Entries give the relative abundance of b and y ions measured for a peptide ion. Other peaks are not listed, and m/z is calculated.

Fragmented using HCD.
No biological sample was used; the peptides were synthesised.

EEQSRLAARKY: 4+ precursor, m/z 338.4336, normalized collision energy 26
322.194 <999> = y8^3+
364.881 <157> = y9^3+
537.314 <143> = y4
482.788 <117> = y8^2+
293.184 <77> = y7^3+
390.551 <75> = b10^3+
608.352 <67> = y5
361.221 <56> = y6^2+
304.679 <55> = y5^2+
182.081 <44> = y1
407.895 <25> = y10^3+
466.277 <24> = y3
546.817 <16> = y9^2+
439.272 <15> = y7^2+
269.161 <15> = y4^2+

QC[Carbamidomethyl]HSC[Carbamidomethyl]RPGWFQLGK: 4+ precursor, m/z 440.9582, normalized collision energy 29
204.134 <999> = y2
317.218 <733> = y3
147.113 <690> = y1
658.774 <421> = b10^2+
492.200 <227> = b8^2+
668.335 <223> = y11^2+
585.240 <214> = b9^2+
592.345 <177> = y5
445.277 <172> = y4
491.579 <159> = y12^3+
544.922 <67> = y13^3+
159.113 <54> = y3^2+
544.804 <47> = y9^2+
624.819 <43> = y10^2+

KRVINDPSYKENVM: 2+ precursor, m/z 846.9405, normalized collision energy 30
726.426 <999> = b6
772.415 <521> = b13^2+
722.881 <404> = b12^2+
665.859 <233> = b11^2+
967.455 <185> = y8
1073.574 <179> = b9
1201.669 <93> = b10
601.338 <84> = b10^2+
620.307 <78> = y5
910.510 <75> = b8
611.399 <57> = b5
783.371 <47> = y6
497.356 <43> = b4
1330.711 <30> = b11
249.127 <29> = y2
455.759 <28> = b8^2+
537.291 <24> = b9^2+
285.203 <24> = b2
782.893 <19> = y13^2+
150.058 <11> = y1

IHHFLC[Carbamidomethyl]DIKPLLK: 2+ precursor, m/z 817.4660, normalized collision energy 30
692.394 <999> = y11^2+
251.150 <734> = b2
470.334 <608> = y4
388.209 <559> = b3
1246.723 <424> = y10
1383.782 <381> = y11
760.924 <299> = y12^2+
1099.654 <281> = y9
1036.503 <216> = b8
923.419 <209> = b7
260.197 <187> = y2
535.278 <182> = b4
986.570 <170> = y8
1164.598 <159> = b9
711.513 <158> = y6
598.429 <135> = y5
744.413 <94> = b12^2+
648.362 <93> = b5
147.113 <80> = y1
687.871 <73> = b11^2+
631.329 <45> = b10^2+
826.540 <43> = y7
1374.735 <29> = b11
373.281 <26> = y3

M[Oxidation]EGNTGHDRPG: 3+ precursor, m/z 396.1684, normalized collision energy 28
444.220 <999> = y4
291.143 <896> = y5^2+
581.279 <701> = y5
455.710 <618> = y9^2+
638.300 <525> = y6
329.193 <455> = y3
370.178 <424> = y7^2+
173.092 <316> = y2
319.654 <309> = y6^2+
427.199 <174> = y8^2+
520.231 <146> = y10^2+
739.348 <142> = y7

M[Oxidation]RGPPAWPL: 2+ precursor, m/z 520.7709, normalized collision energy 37
229.155 <999> = y2
626.308 <237> = b6
812.387 <173> = b7
361.165 <17> = b3
304.144 <17> = b2
415.234 <15> = y3
229.613 <14> = b4^2+
132.102 <14> = y1
278.139 <12> = b5^2+
458.218 <6> = b4

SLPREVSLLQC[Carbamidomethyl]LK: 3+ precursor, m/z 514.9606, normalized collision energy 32
671.879 <999> = y11^2+
147.113 <150> = y1
661.370 <140> = y5
201.123 <123> = b2
548.286 <111> = y4
682.388 <72> = b6
769.420 <68> = b7
882.504 <66> = b8
260.197 <63> = y2
861.486 <51> = y7
774.454 <50> = y6
583.320 <49> = b5
420.228 <49> = y3
441.756 <30> = b8^2+
623.353 <28> = y10^2+
431.247 <26> = y7^2+